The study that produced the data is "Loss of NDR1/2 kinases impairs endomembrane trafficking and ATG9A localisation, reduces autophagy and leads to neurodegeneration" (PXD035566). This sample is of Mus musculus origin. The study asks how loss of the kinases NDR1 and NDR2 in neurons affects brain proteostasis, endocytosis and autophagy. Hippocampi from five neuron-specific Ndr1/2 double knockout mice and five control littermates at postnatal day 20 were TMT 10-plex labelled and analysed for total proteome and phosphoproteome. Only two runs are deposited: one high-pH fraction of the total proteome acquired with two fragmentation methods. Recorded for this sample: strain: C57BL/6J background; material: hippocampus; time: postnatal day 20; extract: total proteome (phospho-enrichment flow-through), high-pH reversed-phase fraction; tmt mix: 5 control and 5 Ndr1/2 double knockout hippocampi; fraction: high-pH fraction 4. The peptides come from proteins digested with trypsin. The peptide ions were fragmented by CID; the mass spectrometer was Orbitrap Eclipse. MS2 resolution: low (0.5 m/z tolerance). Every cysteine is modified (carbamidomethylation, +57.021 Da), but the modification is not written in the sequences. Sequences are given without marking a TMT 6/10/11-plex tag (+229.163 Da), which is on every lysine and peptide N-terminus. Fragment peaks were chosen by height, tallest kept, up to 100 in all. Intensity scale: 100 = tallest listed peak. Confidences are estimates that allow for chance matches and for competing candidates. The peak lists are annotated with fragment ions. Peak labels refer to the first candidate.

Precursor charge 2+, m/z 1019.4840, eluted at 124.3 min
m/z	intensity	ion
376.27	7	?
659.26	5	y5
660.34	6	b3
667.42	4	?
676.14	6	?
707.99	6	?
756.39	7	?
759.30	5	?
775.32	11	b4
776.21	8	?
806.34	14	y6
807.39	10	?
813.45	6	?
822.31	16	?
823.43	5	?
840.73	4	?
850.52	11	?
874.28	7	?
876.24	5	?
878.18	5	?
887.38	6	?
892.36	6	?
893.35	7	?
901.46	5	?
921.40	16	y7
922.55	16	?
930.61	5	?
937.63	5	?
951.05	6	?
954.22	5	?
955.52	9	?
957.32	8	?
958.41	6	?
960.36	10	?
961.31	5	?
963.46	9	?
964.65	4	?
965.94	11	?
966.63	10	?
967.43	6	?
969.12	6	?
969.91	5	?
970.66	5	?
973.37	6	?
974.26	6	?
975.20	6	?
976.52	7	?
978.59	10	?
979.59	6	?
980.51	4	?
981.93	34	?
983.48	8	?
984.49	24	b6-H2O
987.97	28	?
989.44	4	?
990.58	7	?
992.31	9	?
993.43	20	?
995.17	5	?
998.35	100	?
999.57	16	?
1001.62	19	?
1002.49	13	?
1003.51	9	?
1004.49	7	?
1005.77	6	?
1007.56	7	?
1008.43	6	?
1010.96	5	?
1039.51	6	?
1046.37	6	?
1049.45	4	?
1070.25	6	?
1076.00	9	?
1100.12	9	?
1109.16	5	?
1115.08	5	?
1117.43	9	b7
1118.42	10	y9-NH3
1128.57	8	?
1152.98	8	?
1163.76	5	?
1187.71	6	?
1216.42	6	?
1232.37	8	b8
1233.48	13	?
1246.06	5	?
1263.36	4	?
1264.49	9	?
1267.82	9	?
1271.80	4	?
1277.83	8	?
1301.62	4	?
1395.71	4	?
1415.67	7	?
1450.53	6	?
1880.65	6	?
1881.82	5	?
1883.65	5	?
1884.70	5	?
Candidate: NNW(+15.99)DQVDDFNWLAR
Confidence: 40%
Close rivals: none
Neutral mass: 2036.953 Da